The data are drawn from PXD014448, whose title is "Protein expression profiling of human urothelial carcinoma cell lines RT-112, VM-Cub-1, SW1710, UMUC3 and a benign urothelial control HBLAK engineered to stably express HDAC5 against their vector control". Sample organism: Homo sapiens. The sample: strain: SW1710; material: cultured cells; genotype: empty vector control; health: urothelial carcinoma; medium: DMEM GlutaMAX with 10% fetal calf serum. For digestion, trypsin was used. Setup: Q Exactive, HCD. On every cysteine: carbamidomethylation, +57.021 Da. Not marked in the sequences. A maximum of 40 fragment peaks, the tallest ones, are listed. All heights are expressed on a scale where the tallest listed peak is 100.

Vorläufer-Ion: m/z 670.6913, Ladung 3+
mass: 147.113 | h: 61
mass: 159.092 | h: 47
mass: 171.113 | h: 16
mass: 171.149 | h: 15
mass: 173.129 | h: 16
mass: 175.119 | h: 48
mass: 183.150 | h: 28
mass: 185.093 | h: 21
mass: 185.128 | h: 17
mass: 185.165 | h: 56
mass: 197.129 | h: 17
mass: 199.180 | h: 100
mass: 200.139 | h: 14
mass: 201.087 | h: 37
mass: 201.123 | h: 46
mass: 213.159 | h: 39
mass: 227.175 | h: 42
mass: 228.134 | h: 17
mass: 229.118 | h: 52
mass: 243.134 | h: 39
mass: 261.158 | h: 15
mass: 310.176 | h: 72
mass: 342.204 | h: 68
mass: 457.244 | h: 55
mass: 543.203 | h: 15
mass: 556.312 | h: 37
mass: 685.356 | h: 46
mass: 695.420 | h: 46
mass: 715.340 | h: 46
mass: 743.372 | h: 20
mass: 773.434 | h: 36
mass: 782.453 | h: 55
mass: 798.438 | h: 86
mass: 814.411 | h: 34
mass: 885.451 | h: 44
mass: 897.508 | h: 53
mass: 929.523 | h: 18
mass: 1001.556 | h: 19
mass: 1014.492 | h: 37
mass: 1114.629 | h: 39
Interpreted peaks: 147.113: y1 +K, 310.176: y2 +Y, 457.244: y3 +F, 556.312: y4 +V, 685.356: y5 +E, 798.438: y6 +L, 897.508: y7 +V, 715.340: b6, 814.411: b7 +V, 885.451: b8 +A, 1014.492: b9 +E, 342.204: int(VLE), 159.092: imm(W)
Best candidate: AAEKWEVAEVVLEVFYK
Confidence: 0.99
Molecular formula: C96H144N20O27
Calculated mass: 2009.0510 Da
Precursor mass error: +0.5 ppm
Share of listed intensity explained: 44%
Backbone bonds with an ion: 11 of 16
Taxon: Homo sapiens